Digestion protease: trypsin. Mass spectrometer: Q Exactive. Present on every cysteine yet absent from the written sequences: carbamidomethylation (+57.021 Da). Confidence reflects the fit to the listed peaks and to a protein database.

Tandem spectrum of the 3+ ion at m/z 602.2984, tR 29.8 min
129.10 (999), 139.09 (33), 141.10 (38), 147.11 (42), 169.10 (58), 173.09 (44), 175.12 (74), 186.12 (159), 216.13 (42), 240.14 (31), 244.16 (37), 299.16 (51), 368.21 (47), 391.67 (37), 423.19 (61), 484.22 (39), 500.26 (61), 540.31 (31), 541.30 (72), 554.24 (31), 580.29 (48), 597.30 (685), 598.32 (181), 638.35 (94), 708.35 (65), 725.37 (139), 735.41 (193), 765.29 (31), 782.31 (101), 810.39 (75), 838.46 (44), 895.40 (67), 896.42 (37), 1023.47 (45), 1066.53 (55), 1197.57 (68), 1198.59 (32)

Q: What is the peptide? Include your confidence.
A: GKPTSHMNNLQPSHTR, 0.99

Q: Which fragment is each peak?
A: 175.12 y1, 500.26 y4, 597.30 y5, 299.16 y5^2+, 725.37 y6, 838.46 y7, 1066.53 y9, 1197.57 y10, 810.39 y14^2+, 186.12 b2, 484.22 b9^2+, 580.29 y5-NH3, 708.35 y6-NH3, 169.10 b2-NH3, 423.19 PTSH internal

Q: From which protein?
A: NADH-ubiquinone oxidoreductase chain 4 (Nd4, A7XYB9), residues 417 to 432.

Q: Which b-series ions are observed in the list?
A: b2 and b9.